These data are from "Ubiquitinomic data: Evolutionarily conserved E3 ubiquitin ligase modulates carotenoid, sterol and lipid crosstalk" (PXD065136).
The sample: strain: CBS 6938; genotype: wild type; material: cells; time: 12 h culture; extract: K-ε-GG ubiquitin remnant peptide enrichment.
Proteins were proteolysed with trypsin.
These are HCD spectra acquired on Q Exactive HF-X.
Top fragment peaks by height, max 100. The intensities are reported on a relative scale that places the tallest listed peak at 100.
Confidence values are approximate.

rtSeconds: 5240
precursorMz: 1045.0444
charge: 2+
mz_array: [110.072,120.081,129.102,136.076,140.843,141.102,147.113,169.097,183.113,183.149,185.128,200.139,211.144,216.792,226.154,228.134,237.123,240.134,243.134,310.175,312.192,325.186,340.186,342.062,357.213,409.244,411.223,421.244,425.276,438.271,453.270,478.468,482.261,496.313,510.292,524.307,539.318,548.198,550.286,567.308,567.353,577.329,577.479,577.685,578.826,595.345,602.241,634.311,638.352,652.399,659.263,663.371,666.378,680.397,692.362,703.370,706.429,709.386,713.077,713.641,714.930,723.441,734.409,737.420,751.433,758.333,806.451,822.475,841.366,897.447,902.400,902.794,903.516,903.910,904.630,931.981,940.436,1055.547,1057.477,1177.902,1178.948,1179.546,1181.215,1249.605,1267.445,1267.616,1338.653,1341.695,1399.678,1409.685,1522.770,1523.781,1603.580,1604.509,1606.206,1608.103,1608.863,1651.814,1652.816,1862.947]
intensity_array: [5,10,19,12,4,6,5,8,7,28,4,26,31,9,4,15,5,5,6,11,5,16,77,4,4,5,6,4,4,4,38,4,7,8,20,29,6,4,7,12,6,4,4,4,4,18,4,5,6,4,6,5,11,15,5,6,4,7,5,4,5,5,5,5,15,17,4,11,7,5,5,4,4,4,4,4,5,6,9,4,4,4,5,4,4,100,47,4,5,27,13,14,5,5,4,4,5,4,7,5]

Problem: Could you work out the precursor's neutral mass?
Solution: 2088.074 Da, the result of (m/z minus 1.00728) times 2.

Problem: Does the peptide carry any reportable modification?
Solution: Yes, list carbamidomethylation on C11 and carbamidomethylation on C12.

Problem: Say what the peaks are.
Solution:
mz,ion
147.11,y1+
310.18,y2+
409.24,y3+
510.29,y4+
666.38,y6+
737.42,y7+
897.45,y8+
1057.48,y9+
1267.62,y11+
634.31,y11++
1338.65,y12+
1409.69,y13+
1522.77,y14+
1651.81,y15+
228.13,b2+
325.19,b3+
438.27,b4+
567.31,b5+
680.40,b6+
751.43,b7+
822.48,b8+
129.10,y1-H2O+
1249.61,y11-H2O+
421.24,b4-NH3+
550.29,b5-NH3+
663.37,b6-NH3+
734.41,b7-NH3+
200.14,a2+
539.32,a5+
652.40,a6+
723.44,a7+
141.10,internal AP-CO
169.10,internal AP
183.15,internal LP-CO
185.13,internal LA
211.14,internal LP
240.13,internal AAP
243.13,internal LE
340.19,internal PLE
357.21,internal GVTV
453.27,internal LPLE
524.31,internal PLELA
595.35,internal PLELAA
602.24,internal PIC[Carbamidomethyl]C[Carbamidomethyl]A
659.26,internal PIC[Carbamidomethyl]C[Carbamidomethyl]AG
136.08,imm(Y)
1523.78,y14+ isotope
1652.82,y15+ isotope

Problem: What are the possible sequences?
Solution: NLPLELAAPIC[Carbamidomethyl]C[Carbamidomethyl]AGVTVYK
Confidence in the match: 0.99

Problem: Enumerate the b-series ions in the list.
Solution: b2, b3, b4, b5, b6, b7 and b8.

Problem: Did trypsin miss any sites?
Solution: No, none.

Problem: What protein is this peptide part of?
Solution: alcohol dehydrogenase (ADH, A0A1C9UKX6), residues 212 to 230 (shared; other genes: 1).